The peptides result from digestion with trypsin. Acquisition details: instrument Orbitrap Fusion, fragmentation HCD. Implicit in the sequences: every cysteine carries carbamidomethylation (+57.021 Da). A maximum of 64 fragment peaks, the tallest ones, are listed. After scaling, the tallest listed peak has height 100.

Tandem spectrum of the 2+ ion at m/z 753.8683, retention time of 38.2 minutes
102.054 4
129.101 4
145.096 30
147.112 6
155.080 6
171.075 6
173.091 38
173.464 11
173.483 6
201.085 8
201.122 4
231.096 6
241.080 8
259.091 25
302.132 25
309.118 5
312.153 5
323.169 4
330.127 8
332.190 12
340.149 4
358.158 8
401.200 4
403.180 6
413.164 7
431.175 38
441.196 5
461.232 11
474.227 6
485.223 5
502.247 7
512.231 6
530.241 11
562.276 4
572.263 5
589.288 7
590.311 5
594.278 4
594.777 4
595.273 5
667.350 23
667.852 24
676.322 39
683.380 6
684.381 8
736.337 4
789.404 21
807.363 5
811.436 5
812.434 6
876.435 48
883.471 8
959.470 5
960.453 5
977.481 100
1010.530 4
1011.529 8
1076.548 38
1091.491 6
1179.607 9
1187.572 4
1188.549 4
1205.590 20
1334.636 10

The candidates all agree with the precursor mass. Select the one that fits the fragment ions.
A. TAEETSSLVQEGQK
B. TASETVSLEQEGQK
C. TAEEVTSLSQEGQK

C, i.e. TAEEVTSLSQEGQK. Matched b and y ion counts: 10 for A, 8 for B and 15 for C.

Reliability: 99%
Peaks accounted for: imm E (102.054) | y1-H2O (129.101) | a2 (145.096) | y1 (147.112) | b2-H2O (155.080) | b2 (173.091) | int AE (201.085) | int VT (201.122) | int EE-CO (231.096) | int EE-H2O (241.080) | int EE (259.091) | b3 (302.132) | int AEE (330.127) | y3 (332.190) | int EEV-H2O (340.149) | int EEV (358.158) | a4 (403.180) | b4-H2O (413.164) | b4 (431.175) | y4 (461.232) | a5 (502.247) | b5-H2O (512.231) | b5 (530.241) | y5-NH3 (572.263) | y5 (589.288) | y6 (676.322) | y7 (789.404) | y8 (876.435) | y9-H2O (959.470) | y9-NH3 (960.453) | y9 (977.481) | y10 (1076.548) | y11-H2O (1187.572) | y11 (1205.590) | y12 (1334.636)